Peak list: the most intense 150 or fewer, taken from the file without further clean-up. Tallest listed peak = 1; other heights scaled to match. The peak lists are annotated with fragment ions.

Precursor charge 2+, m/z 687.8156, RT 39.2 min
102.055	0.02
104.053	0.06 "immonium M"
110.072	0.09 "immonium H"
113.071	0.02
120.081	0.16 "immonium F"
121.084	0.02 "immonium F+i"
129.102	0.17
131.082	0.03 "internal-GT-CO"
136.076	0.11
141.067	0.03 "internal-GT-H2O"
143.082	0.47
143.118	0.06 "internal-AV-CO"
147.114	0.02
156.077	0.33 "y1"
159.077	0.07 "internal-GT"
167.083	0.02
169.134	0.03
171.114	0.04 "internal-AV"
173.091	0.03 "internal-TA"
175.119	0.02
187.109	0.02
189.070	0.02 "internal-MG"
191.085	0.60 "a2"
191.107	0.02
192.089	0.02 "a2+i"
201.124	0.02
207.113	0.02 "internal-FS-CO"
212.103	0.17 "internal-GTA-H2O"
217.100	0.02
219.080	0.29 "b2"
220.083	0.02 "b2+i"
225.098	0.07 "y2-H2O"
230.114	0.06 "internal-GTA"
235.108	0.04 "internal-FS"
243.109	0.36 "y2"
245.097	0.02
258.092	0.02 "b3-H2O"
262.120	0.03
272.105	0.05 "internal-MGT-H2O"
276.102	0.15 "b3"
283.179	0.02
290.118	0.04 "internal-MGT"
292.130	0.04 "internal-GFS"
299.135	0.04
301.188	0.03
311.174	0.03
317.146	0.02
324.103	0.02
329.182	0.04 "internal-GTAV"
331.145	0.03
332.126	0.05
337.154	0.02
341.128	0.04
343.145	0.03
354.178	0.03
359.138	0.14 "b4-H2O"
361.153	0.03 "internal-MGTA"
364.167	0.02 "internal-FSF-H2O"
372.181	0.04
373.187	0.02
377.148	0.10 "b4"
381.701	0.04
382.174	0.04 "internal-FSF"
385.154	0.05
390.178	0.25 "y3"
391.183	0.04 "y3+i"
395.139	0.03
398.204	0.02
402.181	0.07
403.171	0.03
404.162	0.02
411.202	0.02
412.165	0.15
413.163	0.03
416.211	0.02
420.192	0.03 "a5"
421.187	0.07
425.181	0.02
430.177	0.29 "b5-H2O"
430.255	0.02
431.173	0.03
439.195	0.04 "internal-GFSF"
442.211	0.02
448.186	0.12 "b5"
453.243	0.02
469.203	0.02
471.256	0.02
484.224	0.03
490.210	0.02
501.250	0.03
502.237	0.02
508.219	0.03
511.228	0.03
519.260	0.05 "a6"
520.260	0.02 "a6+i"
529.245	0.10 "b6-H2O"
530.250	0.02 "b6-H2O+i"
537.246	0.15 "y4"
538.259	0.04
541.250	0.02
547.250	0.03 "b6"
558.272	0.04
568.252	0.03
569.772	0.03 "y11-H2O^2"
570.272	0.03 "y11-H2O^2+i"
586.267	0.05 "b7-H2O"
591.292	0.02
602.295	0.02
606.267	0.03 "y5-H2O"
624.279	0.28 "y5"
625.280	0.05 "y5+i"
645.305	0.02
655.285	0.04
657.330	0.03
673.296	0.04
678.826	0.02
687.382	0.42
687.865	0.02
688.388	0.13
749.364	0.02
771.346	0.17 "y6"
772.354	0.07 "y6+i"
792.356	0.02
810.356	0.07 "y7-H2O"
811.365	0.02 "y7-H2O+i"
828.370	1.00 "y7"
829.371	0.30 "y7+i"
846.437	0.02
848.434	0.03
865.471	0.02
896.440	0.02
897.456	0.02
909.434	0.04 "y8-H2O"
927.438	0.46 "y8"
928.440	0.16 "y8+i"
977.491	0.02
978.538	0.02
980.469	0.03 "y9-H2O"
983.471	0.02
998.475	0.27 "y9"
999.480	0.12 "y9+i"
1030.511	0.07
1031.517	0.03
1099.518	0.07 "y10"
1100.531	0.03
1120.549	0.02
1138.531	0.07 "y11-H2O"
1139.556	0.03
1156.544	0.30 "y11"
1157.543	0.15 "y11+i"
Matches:
1. SMGTAVGFSFFSH	confident, 99%
Chemical formula: C63H87N15O18S; Precursor mass error: +6.7 ppm; Share of listed intensity explained: 70%; Cleavages seen: 11 of 12; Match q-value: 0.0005; From protein: Methyl-coenzyme M reductase subunit beta (mcrB, Q6LWZ9); Protein positions: 352-364; Taxon: Methanococcus maripaludis; Residues whose order the peaks leave open: S1-M2

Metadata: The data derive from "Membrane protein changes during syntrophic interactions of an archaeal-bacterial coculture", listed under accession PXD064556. The study's record names Nitratidesulfovibrio vulgaris str. Hildenborough and Methanococcus maripaludis S2. The sample: treatment: monoculture; material: whole cells; medium: CCMA medium, anaerobic, 37 °C; time: stationary phase. Proteins were cut into peptides with trypsin. The mass spectrometer used was Orbitrap Exploris 480, with HCD as the fragmentation method.